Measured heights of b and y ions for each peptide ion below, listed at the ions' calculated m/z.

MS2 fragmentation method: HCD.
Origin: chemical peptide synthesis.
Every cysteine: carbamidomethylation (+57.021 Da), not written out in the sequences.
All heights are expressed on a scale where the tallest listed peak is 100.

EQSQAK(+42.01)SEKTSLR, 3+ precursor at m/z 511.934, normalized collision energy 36
175.119 19 y1
258.108 7 b2
288.203 5 y2
302.692 6 y5++
375.235 23 y3
410.730 27 y7++
476.283 52 y4
495.783 65 y8++
531.301 90 y9++
595.330 8 y10++
604.378 39 y5
638.846 59 y11++
733.420 28 y6
820.452 100 y7
990.558 23 y8
1061.595 33 y9

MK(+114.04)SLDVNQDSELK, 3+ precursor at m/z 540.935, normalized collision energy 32
147.113 28 y1
260.197 40 y2
345.168 11 b5++
360.182 3 y6++
374.186 31 b2
389.239 9 y3
394.702 2 b6++
417.204 3 y7++
451.724 3 b7++
461.218 14 b3
466.738 1 y8++
476.271 47 y4
515.753 3 b8++
574.302 13 b4
591.298 64 y5
624.309 3 y11++
689.329 100 b5
719.357 43 y6
788.397 33 b6
833.400 41 y7
902.440 5 b7
932.468 2 y8
1047.495 2 y9

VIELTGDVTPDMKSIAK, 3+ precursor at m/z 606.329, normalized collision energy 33
147.113 13 y1
213.160 46 b2
218.150 11 y2
342.202 24 b3
418.266 9 y4
445.244 26 y8++
455.286 2 b4
495.768 9 y9++
545.302 3 y10++
546.361 6 y5
631.326 10 y12++
677.401 15 y6
681.850 30 y13++
738.392 15 y14++
792.428 3 y7
802.914 18 y15++
889.481 100 y8
990.529 46 y9
1089.597 16 y10
1204.624 3 y11
1261.646 15 y12
1362.693 8 y13

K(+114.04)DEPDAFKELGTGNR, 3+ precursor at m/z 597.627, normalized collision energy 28
175.119 5 y1
289.162 1 y2
346.183 10 y3
358.172 17 b2
437.741 27 y8++
447.231 12 y4
487.215 31 b3
504.252 97 y5
511.275 10 y9++
523.251 3 b8++
546.793 39 y10++
584.267 1 b4
587.772 34 b9++
604.307 6 y11++
617.337 68 y6
644.314 27 b10++
652.833 100 y12++
672.825 3 b11++
699.294 16 b5
717.355 42 y13++
723.349 2 b12++
746.379 79 y7
770.332 21 b6
774.868 54 y14++
874.474 17 y8
917.400 37 b7
1021.543 3 y9
1045.495 5 b8
1092.580 2 y10
1207.607 1 y11
1304.659 2 y12

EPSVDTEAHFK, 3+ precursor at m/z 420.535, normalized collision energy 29
147.113 13 y1
216.124 2 y3++
227.103 1 b2
251.642 5 y4++
294.181 30 y2
316.164 3 y5++
366.687 22 y6++
424.201 38 y7++
431.240 28 y3
473.735 7 y8++
502.277 49 y4
517.251 7 y9++
565.777 1 y10++
631.320 49 y5
732.367 31 y6
847.394 100 y7
946.463 2 y8
1033.495 1 y9

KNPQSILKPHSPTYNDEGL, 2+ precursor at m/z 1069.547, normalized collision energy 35
132.102 7 y1
189.123 14 y2
243.145 74 b2
340.198 7 b3
468.257 17 b4
547.236 14 y5
555.289 14 b5
668.373 40 b6
710.299 17 y6
781.457 43 b7
908.400 90 y8
910.968 10 b16++
948.479 33 y17++
995.432 43 y9
1132.491 19 y10
1143.663 14 b10
1229.543 100 y11
1357.638 17 y12
1470.722 10 y13

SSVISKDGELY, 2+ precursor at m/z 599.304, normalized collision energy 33
175.071 27 b2
182.081 69 y1
274.140 36 b3
295.165 22 y2
387.224 7 b4
452.225 3 b9++
474.256 5 b5
596.256 4 y5
717.378 6 b7
724.351 26 y6
774.399 4 b8
811.383 100 y7
903.442 45 b9
924.467 70 y8
1016.526 9 b10
1023.536 10 y9

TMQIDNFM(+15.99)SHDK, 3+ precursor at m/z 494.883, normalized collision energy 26
147.113 23 y1
233.095 45 b2
262.140 23 y2
361.154 19 b3
390.671 13 y6++
399.199 10 y3
447.692 26 y7++
486.231 45 y4
505.206 35 y8++
561.748 84 y9++
625.777 100 y10++
633.266 35 y5
691.297 29 y11++
780.334 19 y6
894.377 19 y7
1009.404 58 y8
1122.488 10 y9

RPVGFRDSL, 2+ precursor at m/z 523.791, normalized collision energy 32
132.102 13 y1
219.134 11 y2
254.161 7 b2
353.230 9 b3
357.214 17 b6++
410.251 6 b4
414.727 89 b7++
445.740 19 y8++
458.243 33 b8++
557.319 13 b5
637.330 2 y5
694.352 20 y6
793.420 17 y7
890.473 100 y8